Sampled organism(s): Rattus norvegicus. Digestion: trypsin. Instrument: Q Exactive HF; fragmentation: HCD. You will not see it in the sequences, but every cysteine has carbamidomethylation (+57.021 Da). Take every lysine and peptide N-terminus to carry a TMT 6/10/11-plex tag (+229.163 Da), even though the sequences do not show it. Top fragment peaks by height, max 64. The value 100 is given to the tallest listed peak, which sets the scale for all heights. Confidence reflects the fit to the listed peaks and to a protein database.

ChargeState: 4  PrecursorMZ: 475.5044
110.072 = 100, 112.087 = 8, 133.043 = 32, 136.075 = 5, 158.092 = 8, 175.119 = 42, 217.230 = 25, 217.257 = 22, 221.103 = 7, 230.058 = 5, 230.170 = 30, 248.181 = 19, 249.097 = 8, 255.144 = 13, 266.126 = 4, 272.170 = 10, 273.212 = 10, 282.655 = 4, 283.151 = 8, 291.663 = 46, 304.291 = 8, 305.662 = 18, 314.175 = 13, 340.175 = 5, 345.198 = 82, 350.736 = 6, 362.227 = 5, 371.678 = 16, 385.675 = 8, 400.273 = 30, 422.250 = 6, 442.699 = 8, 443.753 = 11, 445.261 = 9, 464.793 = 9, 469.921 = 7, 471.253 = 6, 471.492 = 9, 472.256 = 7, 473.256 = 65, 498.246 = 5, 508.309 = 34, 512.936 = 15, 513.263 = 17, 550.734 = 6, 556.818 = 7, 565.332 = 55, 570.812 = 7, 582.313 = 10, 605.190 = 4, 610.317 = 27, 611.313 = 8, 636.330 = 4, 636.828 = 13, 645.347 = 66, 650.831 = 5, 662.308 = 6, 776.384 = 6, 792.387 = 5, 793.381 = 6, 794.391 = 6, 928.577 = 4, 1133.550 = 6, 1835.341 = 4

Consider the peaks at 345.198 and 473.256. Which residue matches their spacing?
The spacing of 128.058 matches glutamine (Q), whose residue mass is 128.059.

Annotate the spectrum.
{"y1 +R": 175.119, "y2 +P": 272.170, "y4++ +AK": 350.736, "y5++ +V": 400.273, "y6 +E": 928.577, "y6++": 464.793, "y7++ +S": 508.309, "y8++ +N": 565.332, "y9++ +C": 645.347, "b1 +D": 345.198, "b2 +Q": 473.256, "b3 +H": 610.317, "b3++": 305.662, "b4++ +C": 385.675, "b5++ +N": 442.699, "b7++ +SE": 550.734, "y1-NH3": 158.092, "y2-NH3": 255.144, "y8-NH3++": 556.818, "y9-NH3++": 636.828, "a2": 445.261, "precursor-NH3++++": 471.253, "QH internal": 266.126, "imm. H": 110.072, "imm. R-NH3": 112.087, "imm. C(cam)": 133.043, "whole tag": 230.170}

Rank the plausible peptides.
DQHCNSEVAKPR (confidence 99%)

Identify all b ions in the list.
b1, b2, b3, b4, b5 and b7.

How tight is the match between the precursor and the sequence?
We calculate m/z 475.5031, so the error is +2.7 ppm.

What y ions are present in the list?
y1, y2, y4, y5, y6, y7, y8 and y9.

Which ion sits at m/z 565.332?
m/z 565.332 is y8++: the last 8 residues (NSEVAKPR), charge 2+.